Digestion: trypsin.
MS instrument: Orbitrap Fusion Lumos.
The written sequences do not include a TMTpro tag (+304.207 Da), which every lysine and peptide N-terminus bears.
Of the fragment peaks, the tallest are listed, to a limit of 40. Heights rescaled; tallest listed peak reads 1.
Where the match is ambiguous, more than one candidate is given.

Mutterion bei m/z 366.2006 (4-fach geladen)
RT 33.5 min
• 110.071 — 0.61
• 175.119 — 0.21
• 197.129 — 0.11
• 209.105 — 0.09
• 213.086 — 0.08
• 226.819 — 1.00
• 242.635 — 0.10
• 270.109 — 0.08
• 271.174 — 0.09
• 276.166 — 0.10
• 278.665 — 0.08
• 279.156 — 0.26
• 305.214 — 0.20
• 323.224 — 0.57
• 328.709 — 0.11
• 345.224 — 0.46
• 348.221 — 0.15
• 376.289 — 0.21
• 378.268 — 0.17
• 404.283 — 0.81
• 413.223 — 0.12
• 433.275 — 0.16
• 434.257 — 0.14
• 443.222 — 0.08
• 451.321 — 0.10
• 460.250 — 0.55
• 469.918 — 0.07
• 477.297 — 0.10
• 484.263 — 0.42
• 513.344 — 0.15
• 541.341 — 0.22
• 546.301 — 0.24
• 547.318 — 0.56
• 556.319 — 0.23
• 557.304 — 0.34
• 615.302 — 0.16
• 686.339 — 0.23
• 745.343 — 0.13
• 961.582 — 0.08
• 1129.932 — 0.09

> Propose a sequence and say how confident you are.
1. AGEITAMAHTR	0.99

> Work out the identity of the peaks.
{"110.07": "imm H", "484.26": "y4", "686.34": "y6", "175.12": "y1", "305.21": "intact tag", "615.30": "y5", "433.28": "b2", "413.22": "y3", "276.17": "y2", "242.64": "y4²⁺"}

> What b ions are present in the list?
b2.